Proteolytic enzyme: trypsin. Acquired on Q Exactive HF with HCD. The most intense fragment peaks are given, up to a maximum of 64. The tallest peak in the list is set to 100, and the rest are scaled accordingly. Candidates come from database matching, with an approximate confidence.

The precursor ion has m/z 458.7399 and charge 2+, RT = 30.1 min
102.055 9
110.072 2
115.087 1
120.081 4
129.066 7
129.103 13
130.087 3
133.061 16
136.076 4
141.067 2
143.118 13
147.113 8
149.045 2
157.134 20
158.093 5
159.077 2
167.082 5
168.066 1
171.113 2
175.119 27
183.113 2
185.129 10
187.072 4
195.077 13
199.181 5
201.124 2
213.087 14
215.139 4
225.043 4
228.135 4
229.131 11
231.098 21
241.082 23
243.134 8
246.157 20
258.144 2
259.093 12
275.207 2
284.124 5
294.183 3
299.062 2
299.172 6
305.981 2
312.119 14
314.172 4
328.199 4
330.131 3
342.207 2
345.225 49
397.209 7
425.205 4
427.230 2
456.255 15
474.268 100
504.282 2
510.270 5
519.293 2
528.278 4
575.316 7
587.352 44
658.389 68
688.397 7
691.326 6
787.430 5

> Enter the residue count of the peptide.
Residues: 8.

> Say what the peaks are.
175.119 [y1], 246.157 [y2], 345.225 [y3], 474.268 [y4], 587.352 [y5], 294.183 [y5++], 658.389 [y6], 787.430 [y7], 259.093 [b2], 330.131 [b3], 158.093 [y1-NH3], 229.131 [y2-NH3], 328.199 [y3-NH3], 456.255 [y4-H2O], 241.082 [b2-H2O], 312.119 [b3-H2O], 425.205 [b4-H2O], 102.055 [a1], 231.098 [a2], 143.118 [internal-VA-CO], 157.134 [internal-AL-CO], 171.113 [internal-VA], 185.129 [internal-AL], 215.139 [internal-LE-CO], 243.134 [internal-LE], 314.172 [internal-EAL]

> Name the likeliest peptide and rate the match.
EEALEVAR, 0.99

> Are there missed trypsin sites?
Zero missed sites.

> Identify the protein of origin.
Lysine--tRNA ligase (lysS, Q181F2), residues 344 to 351 (other genes whose proteins hold it: 1).

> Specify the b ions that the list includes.
b2 and b3.

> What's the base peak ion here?
mz=474.268; ion=y4; description=the last 4 residues (EVAR), charge 1+